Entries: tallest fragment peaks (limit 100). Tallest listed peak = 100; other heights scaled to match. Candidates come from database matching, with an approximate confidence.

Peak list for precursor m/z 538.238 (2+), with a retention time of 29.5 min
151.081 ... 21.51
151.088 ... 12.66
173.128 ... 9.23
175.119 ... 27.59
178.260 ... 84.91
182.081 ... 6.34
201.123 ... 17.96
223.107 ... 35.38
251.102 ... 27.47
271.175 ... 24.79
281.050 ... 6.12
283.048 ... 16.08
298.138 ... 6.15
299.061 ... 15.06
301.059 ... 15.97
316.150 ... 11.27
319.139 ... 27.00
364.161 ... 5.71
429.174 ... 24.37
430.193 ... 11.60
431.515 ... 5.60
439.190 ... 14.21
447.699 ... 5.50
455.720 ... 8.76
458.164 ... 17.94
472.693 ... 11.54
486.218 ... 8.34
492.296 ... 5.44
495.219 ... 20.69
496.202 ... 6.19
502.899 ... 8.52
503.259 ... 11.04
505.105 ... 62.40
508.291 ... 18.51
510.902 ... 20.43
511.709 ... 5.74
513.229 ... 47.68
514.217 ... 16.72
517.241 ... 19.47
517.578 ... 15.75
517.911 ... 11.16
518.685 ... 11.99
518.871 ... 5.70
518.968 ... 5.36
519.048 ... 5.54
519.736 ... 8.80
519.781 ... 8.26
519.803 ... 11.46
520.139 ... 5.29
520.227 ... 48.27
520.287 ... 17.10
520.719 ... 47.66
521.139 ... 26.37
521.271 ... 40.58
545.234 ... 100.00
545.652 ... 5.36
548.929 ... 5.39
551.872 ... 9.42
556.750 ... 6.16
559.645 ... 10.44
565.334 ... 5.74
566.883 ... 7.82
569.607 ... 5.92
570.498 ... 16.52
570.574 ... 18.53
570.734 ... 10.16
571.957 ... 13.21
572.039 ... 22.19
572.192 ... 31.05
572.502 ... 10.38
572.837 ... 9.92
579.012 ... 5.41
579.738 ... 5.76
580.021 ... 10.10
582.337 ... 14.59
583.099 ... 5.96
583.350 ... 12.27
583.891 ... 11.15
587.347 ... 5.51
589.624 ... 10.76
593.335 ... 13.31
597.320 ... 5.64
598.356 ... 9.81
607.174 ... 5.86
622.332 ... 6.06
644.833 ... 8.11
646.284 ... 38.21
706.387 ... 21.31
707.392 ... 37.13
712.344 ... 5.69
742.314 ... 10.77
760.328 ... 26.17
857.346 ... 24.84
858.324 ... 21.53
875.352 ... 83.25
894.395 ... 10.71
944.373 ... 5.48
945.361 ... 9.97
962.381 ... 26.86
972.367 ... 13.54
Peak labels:
182.08,y1 +Y
319.14,y2 +H
545.23,y4 +PE
646.28,y5 +T
760.33,y6 +N
875.35,y7 +D
962.38,y8 +S
201.12,b2 +LS
316.15,b3 +D
430.19,b4 +N
894.40,b8
447.70,b8²⁺
742.31,y6-H2O
857.35,y7-H2O
858.32,y7-NH3
429.17,y7-H2O²⁺
944.37,y8-H2O
945.36,y8-NH3
472.69,y8-H2O²⁺
298.14,b3-H2O
513.23,b5-H2O
514.22,b5-NH3
439.19,b8-NH3²⁺
173.13,a2
364.16,int PEH
Best hit: LSDNTPEHY, confident
Modified residues: none | Molecular formula: C46H66N12O18 | Calculated mass: 1074.4618 Da | Share of listed intensity explained: 33% | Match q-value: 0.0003 | Source protein: Paladin (PALD1, Q9ULE6)

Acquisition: The sample analysed here came from Homo sapiens. Conditions of this sample: material: brain tumor tissue; clinical group: medulloblastoma; extract: HLA class I immunoprecipitation (W6/32). The samples were not digested with a protease. Recorded with CID fragmentation (instrument: Orbitrap Fusion Lumos).